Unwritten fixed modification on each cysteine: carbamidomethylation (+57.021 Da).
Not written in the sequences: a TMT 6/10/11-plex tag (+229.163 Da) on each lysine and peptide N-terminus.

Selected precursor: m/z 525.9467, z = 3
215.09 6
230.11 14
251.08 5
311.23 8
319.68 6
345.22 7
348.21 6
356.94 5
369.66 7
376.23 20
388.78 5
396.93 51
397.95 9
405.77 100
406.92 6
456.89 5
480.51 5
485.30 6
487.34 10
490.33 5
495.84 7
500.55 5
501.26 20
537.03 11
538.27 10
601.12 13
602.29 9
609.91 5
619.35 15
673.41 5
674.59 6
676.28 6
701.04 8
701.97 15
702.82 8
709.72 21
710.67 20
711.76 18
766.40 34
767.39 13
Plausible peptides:
  RDHGDFNEK (99%)
Formula: C62[13C]8H108N18[15N]2O21
Mass error: -1.5 ppm
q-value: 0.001
Residues whose order the peaks leave open: R1-D2, H3-G4, N7-E8
Peak labels:
215.09 6 none
230.11 14 none
251.08 5 b(2)^2+
311.23 8 none
319.68 6 none
345.22 7 none
348.21 6 b(4)^2+
356.94 5 none
369.66 7 none
376.23 20 y(1)
388.78 5 none
396.93 51 b(5)-H2O^2+
397.95 9 none
405.77 100 b(5)^2+
406.92 6 none
456.89 5 none
480.51 5 none
485.30 6 none
487.34 10 y(2)-H2O
490.33 5 none
495.84 7 none
500.55 5 none
501.26 20 b(2)
537.03 11 none
538.27 10 none
601.12 13 b(8)^2+
602.29 9 none
609.91 5 none
619.35 15 y(3)
673.41 5 none
674.59 6 none
676.28 6 none
701.04 8 none
701.97 15 none
702.82 8 none
709.72 21 none
710.67 20 none
711.76 18 none
766.40 34 y(4)
767.39 13 y(4) isotope

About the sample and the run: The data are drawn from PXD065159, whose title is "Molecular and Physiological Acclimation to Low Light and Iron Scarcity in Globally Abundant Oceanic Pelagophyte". Derived from Pelagomonas calceolata. Sample conditions: strain: CCMP1756; material: cells; medium: Aquil synthetic seawater; mixed conditions: iron replete, deplete and resupply at high and low light, day and night, plus pooled reference; fraction: 10. Digested with trypsin. Measured on LTQ Orbitrap Velos (CID). Expect fragment mass errors of up to 0.5 m/z.